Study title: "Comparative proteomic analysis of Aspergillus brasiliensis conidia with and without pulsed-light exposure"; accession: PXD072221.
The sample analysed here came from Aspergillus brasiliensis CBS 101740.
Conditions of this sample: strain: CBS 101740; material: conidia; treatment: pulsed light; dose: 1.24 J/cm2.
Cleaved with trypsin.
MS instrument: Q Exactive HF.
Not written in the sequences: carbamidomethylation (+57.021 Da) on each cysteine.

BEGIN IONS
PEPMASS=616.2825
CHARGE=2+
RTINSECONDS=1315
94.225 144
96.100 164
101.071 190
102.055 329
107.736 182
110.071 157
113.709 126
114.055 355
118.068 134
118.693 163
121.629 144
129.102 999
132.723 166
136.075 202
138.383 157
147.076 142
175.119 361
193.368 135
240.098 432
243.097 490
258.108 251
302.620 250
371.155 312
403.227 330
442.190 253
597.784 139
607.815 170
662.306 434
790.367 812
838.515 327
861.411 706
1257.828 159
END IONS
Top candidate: [+42.0106]-AEQAGASGDVER, probability 0.99
Theoretical neutral mass: 1230.5477 Da
Error: +2.3 ppm
Protein's organism: Aspergillus brasiliensis
Order not fixed by the main ion series: G5-A6, S7-D9, V10-E11
Fragment matches:
101.071,immonium Q
102.055,immonium E
114.055,b1
175.119,y1
240.098,int EQ-H2O
243.097,b2
258.108,int EQ
371.155,b3
403.227,y3
442.190,b4
662.306,y6
790.367,y8
861.411,y9